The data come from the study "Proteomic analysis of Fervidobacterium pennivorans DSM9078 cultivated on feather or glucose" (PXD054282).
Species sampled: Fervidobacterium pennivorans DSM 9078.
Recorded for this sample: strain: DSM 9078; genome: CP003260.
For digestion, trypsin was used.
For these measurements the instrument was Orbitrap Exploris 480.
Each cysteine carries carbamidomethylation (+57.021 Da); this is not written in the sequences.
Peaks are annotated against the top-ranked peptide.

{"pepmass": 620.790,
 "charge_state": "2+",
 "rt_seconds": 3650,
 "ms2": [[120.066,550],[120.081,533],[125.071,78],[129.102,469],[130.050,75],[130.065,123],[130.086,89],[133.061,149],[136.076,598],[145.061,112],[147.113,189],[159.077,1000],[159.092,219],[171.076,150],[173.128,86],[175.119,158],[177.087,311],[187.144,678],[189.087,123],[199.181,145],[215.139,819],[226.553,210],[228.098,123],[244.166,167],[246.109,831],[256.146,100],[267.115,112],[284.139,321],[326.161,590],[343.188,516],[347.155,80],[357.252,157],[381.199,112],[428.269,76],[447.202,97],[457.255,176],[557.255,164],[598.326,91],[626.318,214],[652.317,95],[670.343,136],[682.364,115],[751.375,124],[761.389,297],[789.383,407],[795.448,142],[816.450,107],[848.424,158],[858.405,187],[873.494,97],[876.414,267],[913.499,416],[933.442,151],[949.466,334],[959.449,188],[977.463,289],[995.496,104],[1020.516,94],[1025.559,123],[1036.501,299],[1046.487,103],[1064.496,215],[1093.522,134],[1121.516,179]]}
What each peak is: y1 +T = 120.066 | y2 +G = 177.087 | b2 +WR = 343.188 | b4 +PW = 626.318 | b5 +Y = 789.383 | b6 +S = 876.414 | b7 +T = 977.463 | b8 +S = 1064.496 | b9 +G = 1121.516 | y2-H2O = 159.077 | y3-H2O = 246.109 | y4-H2O = 347.155 | b2-NH3 = 326.161 | b6-H2O = 858.405 | b7-H2O = 959.449 | b8-H2O = 1046.487 | a4 = 598.326 | a5 = 761.389 | a6 = 848.424 | a7 = 949.466 | a8 = 1036.501 | a9 = 1093.522 | internal SG = 145.061 | internal ST-H2O = 171.076 | internal ST = 189.087 | internal PW-CO = 256.146 | internal PW = 284.139 | internal PWY = 447.202 | immonium Y = 136.076 | immonium W = 159.092
Top hit: WRPWYSTSGT
Conf.: 99%
Other possibilities: nothing close
Species: Fervidobacterium pennivorans
Precursor neutral mass: 1239.565 Da
Peptide ends: one end was not made by the enzyme
Order taken from the database: W1-R2, P3-W4